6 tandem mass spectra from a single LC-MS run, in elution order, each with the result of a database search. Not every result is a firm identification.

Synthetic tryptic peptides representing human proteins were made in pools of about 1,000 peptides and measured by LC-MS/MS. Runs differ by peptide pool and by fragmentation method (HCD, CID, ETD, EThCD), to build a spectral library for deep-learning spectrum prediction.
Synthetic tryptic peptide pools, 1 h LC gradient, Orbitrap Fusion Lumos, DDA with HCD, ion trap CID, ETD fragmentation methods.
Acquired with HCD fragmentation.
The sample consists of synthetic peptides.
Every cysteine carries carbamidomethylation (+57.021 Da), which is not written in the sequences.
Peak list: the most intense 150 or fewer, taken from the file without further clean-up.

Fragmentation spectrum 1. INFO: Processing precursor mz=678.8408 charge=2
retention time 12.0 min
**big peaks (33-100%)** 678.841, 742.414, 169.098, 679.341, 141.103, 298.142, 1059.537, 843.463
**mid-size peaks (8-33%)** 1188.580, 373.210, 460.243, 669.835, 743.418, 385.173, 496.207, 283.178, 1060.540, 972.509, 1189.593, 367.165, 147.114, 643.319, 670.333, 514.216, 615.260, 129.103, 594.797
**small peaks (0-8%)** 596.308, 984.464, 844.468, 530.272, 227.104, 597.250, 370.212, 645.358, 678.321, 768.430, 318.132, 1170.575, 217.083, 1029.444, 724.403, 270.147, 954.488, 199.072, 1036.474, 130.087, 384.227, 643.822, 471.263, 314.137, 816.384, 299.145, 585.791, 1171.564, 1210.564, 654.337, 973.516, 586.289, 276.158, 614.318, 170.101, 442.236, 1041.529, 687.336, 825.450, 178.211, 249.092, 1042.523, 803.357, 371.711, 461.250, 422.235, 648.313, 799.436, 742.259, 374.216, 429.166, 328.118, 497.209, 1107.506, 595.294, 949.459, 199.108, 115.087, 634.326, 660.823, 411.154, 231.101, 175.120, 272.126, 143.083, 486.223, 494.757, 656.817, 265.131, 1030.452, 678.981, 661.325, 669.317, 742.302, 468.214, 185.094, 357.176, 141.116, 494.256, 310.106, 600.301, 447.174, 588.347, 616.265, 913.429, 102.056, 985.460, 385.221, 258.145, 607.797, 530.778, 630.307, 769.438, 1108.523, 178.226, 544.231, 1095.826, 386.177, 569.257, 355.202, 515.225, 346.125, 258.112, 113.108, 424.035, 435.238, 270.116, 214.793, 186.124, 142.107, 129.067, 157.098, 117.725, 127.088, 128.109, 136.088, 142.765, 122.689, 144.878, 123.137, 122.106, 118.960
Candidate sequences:
  (+26)-AAESETPGKSPEK (confidence 85%)
  another sequence or form (confidence 15%)
Mods: an acetaldehyde adduct on the N-terminus
Bond coverage: 11 of 12
Order not fixed by the main ion series: G8-K9
Marked peaks: 147.114 y1 +K; 276.158 y2 +E; 373.210 y3 +P; 460.243 y4 +S; 645.358 y6 +GK; 742.414 y7 +P; 371.711 y7^2; 843.463 y8 +T; 422.235 y8^2; 972.509 y9 +E; 1059.537 y10 +S; 530.272 y10^2; 1188.580 y11 +E; 594.797 y11^2; 630.307 y12^2 +A; 169.098 b2 +(+26)-AA; 298.142 b3 +E; 385.173 b4 +S; 514.216 b5 +E; 615.260 b6 +T; 984.464 b10; 1210.564 b12 +PE; 129.103 y1-H2O; 130.087 y1-NH3; 258.145 y2-H2O; 355.202 y3-H2O; 442.236 y4-H2O; 724.403 y7-H2O; 825.450 y8-H2O; 954.488 y9-H2O; 1041.529 y10-H2O; 1170.575 y11-H2O; 585.791 y11-H2O^2; 367.165 b4-H2O; 496.207 b5-H2O; 597.250 b6-H2O; 141.103 a2; 270.147 a3; 357.176 a4; 486.223 a5; 669.835 precursor-H2O^2; 678.841 precursor^2; 157.098 int. SP-CO; 185.094 int. SP; 186.124 int. GK; 199.072 int. ES-H2O; 199.108 int. TP; 217.083 int. ES; 227.104 int. PE; 231.101 int. ET; 283.178 int. PGK; 314.137 int. SPE; 318.132 int. SET; 328.118 int. ESE-H2O; 346.125 int. ESE; 370.212 int. PGKS; 384.227 int. TPGK; 447.174 int. ESET; 596.308 int. PGKSPE; 102.056 Imm-E; 142.107 a2 isotope; 170.101 b2 isotope; 299.145 b3 isotope; 374.216 y3 isotope; 386.177 b4 isotope; 461.250 y4 isotope; 497.209 b5-H2O isotope; 515.225 b5 isotope; 530.778 y10^2 isotope; 586.289 y11-H2O^2 isotope; 595.294 y11^2 isotope; 616.265 b6 isotope; 670.333 precursor-H2O^2 isotope; 679.341 precursor^2 isotope; 743.418 y7 isotope; 844.468 y8 isotope; 973.516 y9 isotope; 985.460 b10 isotope; 1042.523 y10-H2O isotope; 1060.540 y10 isotope; 1171.564 y11-H2O isotope; 1189.593 y11 isotope

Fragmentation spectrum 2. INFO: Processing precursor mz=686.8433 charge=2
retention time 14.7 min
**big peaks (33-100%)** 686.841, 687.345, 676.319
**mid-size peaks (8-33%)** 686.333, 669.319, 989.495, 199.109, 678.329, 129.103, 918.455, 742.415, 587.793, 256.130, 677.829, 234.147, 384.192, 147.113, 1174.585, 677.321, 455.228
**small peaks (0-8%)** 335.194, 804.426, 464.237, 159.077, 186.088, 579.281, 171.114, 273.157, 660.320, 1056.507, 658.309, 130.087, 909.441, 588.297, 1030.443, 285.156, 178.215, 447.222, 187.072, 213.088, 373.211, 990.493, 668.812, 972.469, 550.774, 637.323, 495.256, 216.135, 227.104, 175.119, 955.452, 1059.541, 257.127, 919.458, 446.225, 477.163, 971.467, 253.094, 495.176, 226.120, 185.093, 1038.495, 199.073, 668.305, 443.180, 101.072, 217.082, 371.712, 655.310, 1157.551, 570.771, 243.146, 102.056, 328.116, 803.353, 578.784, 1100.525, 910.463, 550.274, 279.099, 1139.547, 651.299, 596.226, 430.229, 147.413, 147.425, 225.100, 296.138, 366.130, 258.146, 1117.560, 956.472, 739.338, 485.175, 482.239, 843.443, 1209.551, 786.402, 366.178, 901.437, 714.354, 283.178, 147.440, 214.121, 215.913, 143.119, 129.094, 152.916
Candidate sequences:
  (ac)-GVGQANKPDETSK (confidence 90%)
Mods: acetylation on the N-terminus
Bond coverage: 11 of 12
Order not fixed by the main ion series: P8-D9
Marked peaks: 147.113 y1 +K; 234.147 y2 +S; 335.194 y3 +T; 464.237 y4 +E; 676.319 y6 +PD; 804.426 y7 +K; 918.455 y8 +N; 989.495 y9 +A; 495.256 y9^2; 1117.560 y10 +Q; 1174.585 y11 +G; 587.793 y11^2; 637.323 y12^2 +V; 199.109 b2 +(ac)-GV; 256.130 b3 +G; 384.192 b4 +Q; 455.228 b5 +A; 909.441 b9; 1038.495 b10 +E; 1139.547 b11 +T; 129.103 y1-H2O; 130.087 y1-NH3; 216.135 y2-H2O; 446.225 y4-H2O; 447.222 y4-NH3; 658.309 y6-H2O; 786.402 y7-H2O; 901.437 y8-NH3; 971.467 y9-H2O; 972.469 y9-NH3; 1100.525 y10-NH3; 550.274 y10-H2O^2; 550.774 y10-NH3^2; 1157.551 y11-NH3; 578.784 y11-H2O^2; 366.178 b4-H2O; 1209.551 b12-NH3; 171.114 a2; 677.829 precursor-H2O^2; 678.329 precursor-NH3^2; 686.841 precursor^2; 185.093 int. PD-CO; 186.088 int. GQ; 213.088 int. PD; 243.146 int. NK; 257.127 int. GQA; 285.156 int. VGQ; 443.180 int. PDET; 101.072 Imm-Q; 102.056 Imm-E; 588.297 y11^2 isotope; 677.321 y6 isotope; 687.345 precursor^2 isotope; 919.458 y8 isotope; 990.493 y9 isotope

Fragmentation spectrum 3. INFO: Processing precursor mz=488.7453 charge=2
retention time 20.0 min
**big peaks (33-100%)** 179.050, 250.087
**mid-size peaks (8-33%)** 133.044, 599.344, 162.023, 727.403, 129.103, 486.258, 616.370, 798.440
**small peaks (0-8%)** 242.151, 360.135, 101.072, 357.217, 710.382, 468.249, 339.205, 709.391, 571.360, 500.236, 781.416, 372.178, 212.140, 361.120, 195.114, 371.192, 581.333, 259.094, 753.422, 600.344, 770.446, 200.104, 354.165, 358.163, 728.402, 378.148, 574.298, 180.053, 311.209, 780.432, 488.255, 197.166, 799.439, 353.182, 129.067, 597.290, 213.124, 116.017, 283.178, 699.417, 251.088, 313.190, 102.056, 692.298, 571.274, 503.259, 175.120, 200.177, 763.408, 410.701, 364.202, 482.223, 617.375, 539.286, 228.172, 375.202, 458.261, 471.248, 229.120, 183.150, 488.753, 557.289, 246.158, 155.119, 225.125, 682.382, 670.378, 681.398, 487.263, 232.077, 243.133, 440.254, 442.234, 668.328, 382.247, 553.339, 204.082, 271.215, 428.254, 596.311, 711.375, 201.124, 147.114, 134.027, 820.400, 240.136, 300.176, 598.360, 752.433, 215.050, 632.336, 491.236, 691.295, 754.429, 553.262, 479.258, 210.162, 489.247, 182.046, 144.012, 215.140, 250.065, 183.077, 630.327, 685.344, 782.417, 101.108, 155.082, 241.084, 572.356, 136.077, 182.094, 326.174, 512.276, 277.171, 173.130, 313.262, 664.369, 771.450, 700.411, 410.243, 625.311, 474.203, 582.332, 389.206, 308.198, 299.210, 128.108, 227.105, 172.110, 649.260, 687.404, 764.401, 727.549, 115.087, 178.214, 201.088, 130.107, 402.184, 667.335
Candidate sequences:
  KVEELQAC (confidence 99%)
Mods: only the fixed ones
Bond coverage: 6 of 7
Order not fixed by the main ion series: K1-V2
Marked peaks: 179.050 y1 +C; 250.087 y2 +A; 378.148 y3 +Q; 491.236 y4 +L; 228.172 b2 +KV; 357.217 b3 +E; 486.258 b4 +E; 599.344 b5 +L; 300.176 b5^2; 727.403 b6 +Q; 364.202 b6^2; 798.440 b7 +A; 232.077 y2-H2O; 360.135 y3-H2O; 361.120 y3-NH3; 474.203 y4-NH3; 210.162 b2-H2O; 339.205 b3-H2O; 468.249 b4-H2O; 581.333 b5-H2O; 709.391 b6-H2O; 710.382 b6-NH3; 780.432 b7-H2O; 781.416 b7-NH3; 101.108 a1; 200.177 a2; 458.261 a4; 699.417 a6; 770.446 a7; 488.753 precursor^2; 172.110 int. QA-CO; 200.104 int. QA; 201.124 int. VE-CO; 215.140 int. EL-CO; 225.125 int. EL-H2O; 229.120 int. VE; 241.084 int. EE-H2O; 242.151 int. LQ; 243.133 int. EL; 259.094 int. EE; 313.190 int. LQA; 353.182 int. ELQ-H2O; 354.165 int. EEL-H2O; 358.163 int. VEE; 371.192 int. ELQ; 372.178 int. EEL; 442.234 int. ELQA; 471.248 int. VEEL; 500.236 int. EELQ; 101.072 Imm-Q; 102.056 Imm-E; 133.044 Imm-C(cam); 180.053 y1 isotope; 251.088 y2 isotope; 487.263 b4 isotope; 489.247 precursor^2 isotope; 582.332 b5-H2O isotope; 600.344 b5 isotope; 700.411 a6 isotope; 711.375 b6-NH3 isotope; 728.402 b6 isotope; 771.450 a7 isotope; 782.417 b7-NH3 isotope; 799.439 b7 isotope

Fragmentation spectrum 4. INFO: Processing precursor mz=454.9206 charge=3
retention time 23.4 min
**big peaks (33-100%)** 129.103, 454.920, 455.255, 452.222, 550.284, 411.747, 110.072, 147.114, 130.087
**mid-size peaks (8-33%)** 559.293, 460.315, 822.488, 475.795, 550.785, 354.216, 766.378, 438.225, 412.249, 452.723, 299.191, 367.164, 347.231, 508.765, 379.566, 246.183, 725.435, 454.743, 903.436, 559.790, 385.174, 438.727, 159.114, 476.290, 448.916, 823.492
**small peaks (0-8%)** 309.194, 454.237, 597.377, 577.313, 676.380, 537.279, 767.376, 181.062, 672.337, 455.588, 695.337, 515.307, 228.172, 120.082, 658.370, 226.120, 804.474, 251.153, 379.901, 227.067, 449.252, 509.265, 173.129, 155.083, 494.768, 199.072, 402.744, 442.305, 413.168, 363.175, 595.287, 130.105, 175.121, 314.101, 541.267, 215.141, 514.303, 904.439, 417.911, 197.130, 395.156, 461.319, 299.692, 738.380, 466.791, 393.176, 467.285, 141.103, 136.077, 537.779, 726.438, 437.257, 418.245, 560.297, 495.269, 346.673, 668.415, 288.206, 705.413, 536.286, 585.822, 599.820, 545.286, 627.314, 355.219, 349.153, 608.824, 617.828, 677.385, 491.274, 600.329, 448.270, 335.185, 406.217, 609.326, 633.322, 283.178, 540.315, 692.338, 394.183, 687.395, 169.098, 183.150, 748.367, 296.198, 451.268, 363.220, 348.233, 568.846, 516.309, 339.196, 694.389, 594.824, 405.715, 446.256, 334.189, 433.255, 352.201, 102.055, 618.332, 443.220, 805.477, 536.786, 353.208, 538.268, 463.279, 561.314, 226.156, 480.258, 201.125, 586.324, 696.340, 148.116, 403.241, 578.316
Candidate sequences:
  ED(-h2o)SVKPGAHLTVK (confidence 55%)
  E(-h2o)DSVKPGAHLTVK (confidence 25%)
  EDS(-h2o)VKPGAHLTVK (confidence 5%)
Marked peaks for the leading candidate: 147.114 y1 +K; 246.183 y2 +V; 347.231 y3 +T; 460.315 y4 +L; 597.377 y5 +H; 299.191 y5^2; 668.415 y6 +A; 725.435 y7 +G; 363.220 y7^2; 822.488 y8 +P; 411.747 y8^2; 475.795 y9^2 +K; 568.846 y11^2 +SV; 379.566 y11^3; 227.067 b2 +ED(-h2o); 314.101 b3 +S; 413.168 b4 +V; 541.267 b5 +K; 695.337 b7 +PG; 766.378 b8 +A; 903.436 b9 +H; 452.222 b9^2; 508.765 b10^2 +L; 559.293 b11^2 +T; 608.824 b12^2 +V; 129.103 y1-H2O; 130.087 y1-NH3; 228.172 y2-H2O; 442.305 y4-H2O; 354.216 y7-H2O^2; 804.474 y8-H2O; 402.744 y8-H2O^2; 466.791 y9-H2O^2; 467.285 y9-NH3^2; 395.156 b4-H2O; 748.367 b8-H2O; 443.220 b9-H2O^2; 550.284 b11-H2O^2; 599.820 b12-H2O^2; 102.055 a1; 199.072 a2; 385.174 a4; 738.380 a8; 448.916 precursor-H2O^3; 454.920 precursor^3; 155.083 int. PG; 173.129 int. TV-CO; 197.130 int. LT-H2O; 201.125 int. TV; 215.141 int. LT; 226.120 int. PGA; 226.156 int. KP; 251.153 int. HL; 283.178 int. KPG; 334.189 int. HLT-H2O; 352.201 int. HLT; 363.175 int. PGAH; 451.268 int. HLTV; 577.313 int. PGAHLT; 110.072 Imm-H; 130.105 y1-H2O isotope; 148.116 y1 isotope; 299.692 y5^2 isotope; 348.233 y3 isotope; 379.901 y11^3 isotope; 403.241 y8-H2O^2 isotope; 412.249 y8^2 isotope; 449.252 precursor-H2O^3 isotope; 452.723 b9^2 isotope; 455.255 precursor^3 isotope; 455.588 precursor^3 2nd isotope; 461.319 y4 isotope; 476.290 y9^2 isotope; 509.265 b10^2 isotope; 550.785 b11-H2O^2 isotope; 559.790 b11^2 isotope; 560.297 b11^2 2nd isotope; 578.316 int. PGAHLT isotope; 600.329 b12-H2O^2 isotope; 609.326 b12^2 isotope; 696.340 b7 isotope; 726.438 y7 isotope; 767.376 b8 isotope; 805.477 y8-H2O isotope; 823.492 y8 isotope; 904.439 b9 isotope

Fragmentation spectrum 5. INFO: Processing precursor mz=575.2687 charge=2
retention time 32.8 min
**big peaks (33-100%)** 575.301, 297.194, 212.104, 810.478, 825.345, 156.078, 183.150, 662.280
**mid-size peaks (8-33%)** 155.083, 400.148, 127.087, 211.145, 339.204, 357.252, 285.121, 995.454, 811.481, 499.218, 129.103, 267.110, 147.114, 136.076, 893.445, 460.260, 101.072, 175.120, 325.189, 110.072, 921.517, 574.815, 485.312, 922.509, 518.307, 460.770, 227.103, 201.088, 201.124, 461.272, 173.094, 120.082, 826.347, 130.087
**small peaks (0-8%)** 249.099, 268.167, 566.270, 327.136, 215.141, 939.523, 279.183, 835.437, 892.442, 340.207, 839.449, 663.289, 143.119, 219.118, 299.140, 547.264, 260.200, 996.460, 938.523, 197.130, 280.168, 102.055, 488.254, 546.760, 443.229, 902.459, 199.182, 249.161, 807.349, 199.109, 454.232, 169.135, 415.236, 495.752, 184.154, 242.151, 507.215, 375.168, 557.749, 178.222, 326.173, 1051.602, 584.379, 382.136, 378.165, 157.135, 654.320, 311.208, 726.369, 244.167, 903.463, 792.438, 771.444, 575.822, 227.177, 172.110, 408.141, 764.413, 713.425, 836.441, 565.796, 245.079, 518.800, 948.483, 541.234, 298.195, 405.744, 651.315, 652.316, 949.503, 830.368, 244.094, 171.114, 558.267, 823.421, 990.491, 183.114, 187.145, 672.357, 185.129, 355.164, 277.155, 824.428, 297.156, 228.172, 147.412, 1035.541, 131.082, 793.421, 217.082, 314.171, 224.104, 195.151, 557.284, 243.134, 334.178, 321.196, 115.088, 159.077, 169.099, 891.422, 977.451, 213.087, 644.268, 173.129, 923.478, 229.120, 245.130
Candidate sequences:
  GPGLYYVDEH (confidence 99%)
Mods: none
Bond coverage: 9 of 9
Order not fixed by the main ion series: none
Marked peaks: 156.078 y1 +H; 285.121 y2 +E; 400.148 y3 +D; 499.218 y4 +V; 662.280 y5 +Y; 825.345 y6 +Y; 995.454 y8 +GL; 546.760 y9^2 +P; 155.083 b2 +GP; 212.104 b3 +G; 325.189 b4 +L; 488.254 b5 +Y; 651.315 b6 +Y; 267.110 y2-H2O; 382.136 y3-H2O; 644.268 y5-H2O; 977.451 y8-H2O; 127.087 a2; 297.194 a4; 460.260 a5; 268.167 int. PGL; 334.178 int. GLY; 378.165 int. YVD; 507.215 int. YVDE; 541.234 int. YYVD; 102.055 Imm-E; 110.072 Imm-H; 136.076 Imm-Y; 298.195 a4 isotope; 461.272 a5 isotope; 547.264 y9^2 isotope; 663.289 y5 isotope; 826.347 y6 isotope; 996.460 y8 isotope

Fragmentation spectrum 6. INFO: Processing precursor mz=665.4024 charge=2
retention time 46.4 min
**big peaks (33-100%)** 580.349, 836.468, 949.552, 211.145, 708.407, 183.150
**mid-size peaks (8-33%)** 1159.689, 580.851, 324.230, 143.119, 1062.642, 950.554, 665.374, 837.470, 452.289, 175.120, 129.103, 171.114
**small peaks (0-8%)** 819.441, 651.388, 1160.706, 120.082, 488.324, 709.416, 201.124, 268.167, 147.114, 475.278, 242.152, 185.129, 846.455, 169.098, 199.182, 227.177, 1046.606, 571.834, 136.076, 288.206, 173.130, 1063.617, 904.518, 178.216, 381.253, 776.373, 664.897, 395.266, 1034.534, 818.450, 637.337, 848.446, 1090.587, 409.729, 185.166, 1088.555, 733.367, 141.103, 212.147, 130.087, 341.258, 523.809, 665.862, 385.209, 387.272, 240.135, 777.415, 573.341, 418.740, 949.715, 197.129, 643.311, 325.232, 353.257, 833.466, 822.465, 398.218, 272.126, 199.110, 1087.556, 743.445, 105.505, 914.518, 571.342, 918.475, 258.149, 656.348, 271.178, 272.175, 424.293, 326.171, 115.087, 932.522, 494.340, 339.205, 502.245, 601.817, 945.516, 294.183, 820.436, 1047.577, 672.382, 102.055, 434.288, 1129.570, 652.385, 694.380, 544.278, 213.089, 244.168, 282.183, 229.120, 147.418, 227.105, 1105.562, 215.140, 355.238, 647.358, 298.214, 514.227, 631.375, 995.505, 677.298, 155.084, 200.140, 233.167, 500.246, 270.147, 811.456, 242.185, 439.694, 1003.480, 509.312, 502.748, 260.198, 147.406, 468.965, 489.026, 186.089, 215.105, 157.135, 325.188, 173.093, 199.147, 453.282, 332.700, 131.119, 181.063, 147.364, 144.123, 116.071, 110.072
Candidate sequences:
  AVPLIQGYTVLR (confidence 99%)
Mods: none
Bond coverage: 10 of 11
Order not fixed by the main ion series: A1-V2
Marked peaks: 175.120 y1 +R; 288.206 y2 +L; 387.272 y3 +V; 488.324 y4 +T; 651.388 y5 +Y; 708.407 y6 +G; 836.468 y7 +Q; 418.740 y7^2; 949.552 y8 +I; 475.278 y8^2; 1062.642 y9 +L; 1159.689 y10 +P; 580.349 y10^2; 171.114 b2 +AV; 268.167 b3 +P; 381.253 b4 +L; 494.340 b5 +I; 271.178 y2-NH3; 818.450 y7-H2O; 819.441 y7-NH3; 409.729 y7-H2O^2; 932.522 y8-NH3; 571.342 y10-H2O^2; 571.834 y10-NH3^2; 143.119 a2; 353.257 a4; 173.130 int. TV-CO; 183.150 int. PL-CO; 186.089 int. QG; 197.129 int. VP; 199.182 int. LI-CO; 201.124 int. TV; 211.145 int. PL; 227.177 int. LI; 242.152 int. IQ; 324.230 int. PLI; 355.238 int. LIQ; 452.289 int. PLIQ; 509.312 int. PLIQG; 672.382 int. PLIQGY; 136.076 Imm-Y; 144.123 a2 isotope; 212.147 int. PL isotope; 325.232 int. PLI isotope; 580.851 y10^2 isotope; 652.385 y5 isotope; 709.416 y6 isotope; 820.436 y7-NH3 isotope; 837.470 y7 isotope; 950.554 y8 isotope; 1160.706 y10 isotope